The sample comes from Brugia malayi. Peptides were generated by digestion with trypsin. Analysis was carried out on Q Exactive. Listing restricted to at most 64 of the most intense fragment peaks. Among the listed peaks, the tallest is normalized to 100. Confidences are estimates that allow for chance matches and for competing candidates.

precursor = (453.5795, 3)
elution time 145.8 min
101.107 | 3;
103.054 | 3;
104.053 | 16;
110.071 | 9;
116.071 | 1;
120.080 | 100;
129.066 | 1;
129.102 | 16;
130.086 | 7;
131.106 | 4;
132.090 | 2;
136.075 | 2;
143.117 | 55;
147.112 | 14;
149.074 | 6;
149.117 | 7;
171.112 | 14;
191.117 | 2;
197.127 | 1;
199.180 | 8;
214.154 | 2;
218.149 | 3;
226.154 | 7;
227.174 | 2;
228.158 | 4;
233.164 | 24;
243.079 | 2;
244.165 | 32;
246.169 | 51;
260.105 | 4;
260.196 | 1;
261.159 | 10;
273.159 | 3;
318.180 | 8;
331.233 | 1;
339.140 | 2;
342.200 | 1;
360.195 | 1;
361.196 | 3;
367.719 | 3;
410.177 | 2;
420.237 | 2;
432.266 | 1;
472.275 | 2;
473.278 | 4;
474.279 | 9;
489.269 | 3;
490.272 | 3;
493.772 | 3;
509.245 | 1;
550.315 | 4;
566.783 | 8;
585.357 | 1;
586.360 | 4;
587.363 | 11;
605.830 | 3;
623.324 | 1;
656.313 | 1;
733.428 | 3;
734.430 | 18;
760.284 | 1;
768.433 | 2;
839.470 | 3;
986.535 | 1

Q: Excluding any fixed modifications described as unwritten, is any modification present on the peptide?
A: Modifications to report: none.

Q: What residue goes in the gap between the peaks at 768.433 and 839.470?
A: Measured gap 71.037 versus residue mass 71.037: a match to alanine (A).

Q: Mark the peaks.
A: 147.112 -> y1; 218.149 -> y2; 331.233 -> y3; 768.433 -> y7; 839.470 -> y8; 420.237 -> y8++; 986.535 -> y9; 493.772 -> y9++; 550.315 -> y10++; 260.105 -> b2; 129.102 -> y1-H2O; 130.086 -> y1-NH3; 605.830 -> y11-NH3++; 243.079 -> b2-NH3; 339.140 -> int SNH; 410.177 -> int ASNH; 101.107 -> immonium K; 104.053 -> immonium M; 110.071 -> immonium H; 120.080 -> immonium F

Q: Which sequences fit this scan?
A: MQIFASNHVIAK 0.99